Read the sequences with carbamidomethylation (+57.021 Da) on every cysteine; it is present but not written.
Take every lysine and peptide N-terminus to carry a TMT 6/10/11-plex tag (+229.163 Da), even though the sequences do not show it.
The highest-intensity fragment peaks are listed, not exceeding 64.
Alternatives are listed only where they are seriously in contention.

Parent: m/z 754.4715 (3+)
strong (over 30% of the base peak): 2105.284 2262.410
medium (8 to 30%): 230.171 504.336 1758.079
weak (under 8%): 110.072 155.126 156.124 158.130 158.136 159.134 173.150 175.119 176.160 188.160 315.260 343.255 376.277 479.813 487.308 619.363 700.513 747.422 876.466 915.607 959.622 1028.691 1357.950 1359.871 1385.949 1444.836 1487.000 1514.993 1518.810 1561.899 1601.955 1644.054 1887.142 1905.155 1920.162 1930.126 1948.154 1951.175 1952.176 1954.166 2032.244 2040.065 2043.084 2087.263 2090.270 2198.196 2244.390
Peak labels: 376.277 -> y(1); 504.336 -> y(2); 619.363 -> y(3); 747.422 -> y(4); 876.466 -> y(5); 1561.899 -> y(9); 343.255 -> b(1); 700.513 -> b(2); 915.607 -> b(4); 1028.691 -> b(5); 1385.949 -> b(6); 1514.993 -> b(7); 1758.079 -> b(9); 487.308 -> y(2)-NH3; 315.260 -> a(1); 1357.950 -> a(6); 1487.000 -> a(7); 230.171 -> tag ion
Top candidate: IKSQLKEQDQK
Conf.: 99%
Modifications: only the fixed ones; Chemical formula: C89[13C]16H181N21[15N]4O28; Calculated monoisotopic mass: 2260.3926 Da; Error: +0.0 ppm; Intensity explained: 24%; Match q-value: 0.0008; From protein: LIM domain only protein 7 (LMO7, Q8WWI1); Stretches of unproven order: S3-Q4

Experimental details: The sample is from Homo sapiens. Sample conditions: strain: iPSC line with NKX2-1 GFP and SFTPC tdTomato reporters; material: iPSC-derived alveolar epithelial type 2 cells; genotype: doxycycline-inducible KRAS G12D in AAVS1; extract: whole proteome; tmt mix: doxycycline vs vehicle. Proteolytic enzyme: trypsin. For these measurements the instrument was Q Exactive HF-X. Fragment peaks have been charge-reduced to 1+ wherever their charge could be determined.